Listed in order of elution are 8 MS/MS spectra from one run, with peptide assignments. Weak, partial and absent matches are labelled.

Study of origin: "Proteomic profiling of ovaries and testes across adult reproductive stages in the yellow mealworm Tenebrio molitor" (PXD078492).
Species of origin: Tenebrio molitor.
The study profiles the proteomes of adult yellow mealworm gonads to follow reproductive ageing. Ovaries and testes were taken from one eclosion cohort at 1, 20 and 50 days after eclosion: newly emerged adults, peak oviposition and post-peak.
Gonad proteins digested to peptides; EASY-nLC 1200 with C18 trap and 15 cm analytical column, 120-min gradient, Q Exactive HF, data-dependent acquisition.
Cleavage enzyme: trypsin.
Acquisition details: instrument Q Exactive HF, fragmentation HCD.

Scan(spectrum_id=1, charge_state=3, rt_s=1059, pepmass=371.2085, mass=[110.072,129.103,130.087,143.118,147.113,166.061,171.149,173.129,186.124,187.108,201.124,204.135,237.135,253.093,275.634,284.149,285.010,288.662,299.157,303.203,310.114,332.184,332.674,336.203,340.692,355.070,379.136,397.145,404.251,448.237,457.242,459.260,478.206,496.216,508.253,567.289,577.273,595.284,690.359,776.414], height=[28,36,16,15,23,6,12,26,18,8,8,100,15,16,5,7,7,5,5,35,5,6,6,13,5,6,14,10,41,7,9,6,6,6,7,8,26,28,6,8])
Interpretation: GFIGGYLAVSK
Assignment confidence: uncertain
Measured neutral mass: 1110.604 Da
Peak labels:
129.103  y1-H2O
130.087  y1-NH3
147.113  y1
332.184  y6-NH3++
404.251  y4
567.289  a6
577.273  b6-H2O
595.284  b6
690.359  b7-H2O

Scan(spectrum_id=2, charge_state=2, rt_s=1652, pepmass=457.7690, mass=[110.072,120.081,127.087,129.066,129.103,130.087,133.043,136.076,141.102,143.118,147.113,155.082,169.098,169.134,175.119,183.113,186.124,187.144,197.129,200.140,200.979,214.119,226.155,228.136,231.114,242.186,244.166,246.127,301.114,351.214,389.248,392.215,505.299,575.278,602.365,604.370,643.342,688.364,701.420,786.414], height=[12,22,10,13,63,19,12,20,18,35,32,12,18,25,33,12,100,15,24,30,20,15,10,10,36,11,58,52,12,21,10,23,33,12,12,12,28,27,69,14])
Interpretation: KLQDSVPK
Assignment confidence: uncertain
Measured neutral mass: 913.523 Da
Peak labels:
129.103  y1-H2O
130.087  y1-NH3
147.113  y1
226.155  y2-H2O
242.186  b2
244.166  y2

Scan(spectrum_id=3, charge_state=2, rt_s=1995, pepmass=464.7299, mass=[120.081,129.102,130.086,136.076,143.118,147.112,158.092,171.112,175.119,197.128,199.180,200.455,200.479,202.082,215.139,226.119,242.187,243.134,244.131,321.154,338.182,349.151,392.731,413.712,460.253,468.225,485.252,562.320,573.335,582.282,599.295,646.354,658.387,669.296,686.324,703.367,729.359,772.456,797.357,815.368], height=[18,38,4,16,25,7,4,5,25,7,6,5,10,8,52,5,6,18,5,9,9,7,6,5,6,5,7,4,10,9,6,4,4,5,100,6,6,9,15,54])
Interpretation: IESWEHK
Assignment confidence: favoured
Measured neutral mass: 927.445 Da
Peak labels:
129.102  y1-H2O
130.086  y1-NH3
147.112  y1
215.139  a2
243.134  b2
599.295  y4
669.296  y5-NH3
686.324  y5
797.357  y6-H2O
815.368  y6

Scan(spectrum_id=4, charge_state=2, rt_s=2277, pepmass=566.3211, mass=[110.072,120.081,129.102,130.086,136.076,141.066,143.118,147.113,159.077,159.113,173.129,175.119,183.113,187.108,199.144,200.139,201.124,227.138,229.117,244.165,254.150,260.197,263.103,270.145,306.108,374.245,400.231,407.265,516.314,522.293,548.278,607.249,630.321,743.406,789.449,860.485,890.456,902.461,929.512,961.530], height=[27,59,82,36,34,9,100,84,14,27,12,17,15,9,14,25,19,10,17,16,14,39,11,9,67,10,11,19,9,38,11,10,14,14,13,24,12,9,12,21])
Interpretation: unknown
Measured neutral mass: 1130.628 Da

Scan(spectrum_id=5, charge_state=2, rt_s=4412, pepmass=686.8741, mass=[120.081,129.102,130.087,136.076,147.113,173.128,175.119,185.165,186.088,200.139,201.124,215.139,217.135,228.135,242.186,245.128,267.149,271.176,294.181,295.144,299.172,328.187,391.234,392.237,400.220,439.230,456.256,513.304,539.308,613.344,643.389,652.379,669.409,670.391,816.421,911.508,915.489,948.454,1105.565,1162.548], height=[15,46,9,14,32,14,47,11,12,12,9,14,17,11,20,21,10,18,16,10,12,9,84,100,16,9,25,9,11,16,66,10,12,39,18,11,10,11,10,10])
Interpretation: SLSGLVGQVGQEAK
Assignment confidence: favoured
Measured neutral mass: 1371.734 Da
Peak labels:
129.102  y1-H2O
130.087  y1-NH3
147.113  y1
173.128  a2
200.139  y2-H2O
201.124  b2
816.421  y8
915.489  y9

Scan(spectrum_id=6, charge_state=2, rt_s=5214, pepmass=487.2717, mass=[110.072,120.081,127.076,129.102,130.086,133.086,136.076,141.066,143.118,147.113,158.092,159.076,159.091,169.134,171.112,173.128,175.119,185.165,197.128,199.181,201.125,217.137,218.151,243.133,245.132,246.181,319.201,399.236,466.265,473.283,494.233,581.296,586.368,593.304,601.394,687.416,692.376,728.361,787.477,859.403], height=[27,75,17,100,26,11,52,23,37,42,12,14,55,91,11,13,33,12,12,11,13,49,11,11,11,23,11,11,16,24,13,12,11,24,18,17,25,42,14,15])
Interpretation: ADWLLEVK
Assignment confidence: favoured
Measured neutral mass: 972.529 Da
Peak labels:
129.102  y1-H2O
130.086  y1-NH3
147.113  y1
159.076  a2
159.091  Imm-W
246.181  y2
601.394  y5
728.361  b6
787.477  y6

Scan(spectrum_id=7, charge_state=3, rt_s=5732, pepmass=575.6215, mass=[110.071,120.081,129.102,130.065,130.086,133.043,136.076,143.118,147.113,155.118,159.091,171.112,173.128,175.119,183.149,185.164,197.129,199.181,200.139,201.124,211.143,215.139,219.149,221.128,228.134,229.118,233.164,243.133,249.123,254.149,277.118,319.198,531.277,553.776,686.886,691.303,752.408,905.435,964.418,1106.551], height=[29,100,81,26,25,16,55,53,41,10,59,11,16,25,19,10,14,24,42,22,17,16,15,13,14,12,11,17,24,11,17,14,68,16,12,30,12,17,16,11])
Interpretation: QKLFLMSWC(+57.02)PDTAK
Assignment confidence: probable
Modified residues: carbamidomethylation on C9 | Molecular formula: C78H121N19O21S2 | Mass error: +0.0 ppm | Matched intensity: 49% | Cleavages seen: 5 of 13 | Measured neutral mass: 1723.843 Da
Peak labels:
120.081  b2-H2O++
129.102  y1-H2O
130.086  y1-NH3
133.043  Imm-C(cam)
147.113  y1
159.091  Imm-W
200.139  y2-H2O
201.124  y2-NH3
319.198  y3
531.277  y5
691.303  y6
964.418  y8

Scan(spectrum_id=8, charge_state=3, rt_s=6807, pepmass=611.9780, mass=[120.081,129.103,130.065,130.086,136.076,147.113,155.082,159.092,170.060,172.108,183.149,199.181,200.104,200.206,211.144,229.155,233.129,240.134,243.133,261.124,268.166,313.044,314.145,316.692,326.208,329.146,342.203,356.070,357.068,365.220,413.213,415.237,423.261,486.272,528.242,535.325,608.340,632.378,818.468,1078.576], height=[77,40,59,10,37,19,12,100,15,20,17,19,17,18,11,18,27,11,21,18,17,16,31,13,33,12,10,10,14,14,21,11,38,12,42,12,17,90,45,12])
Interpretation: no confident match
Measured neutral mass: 1832.912 Da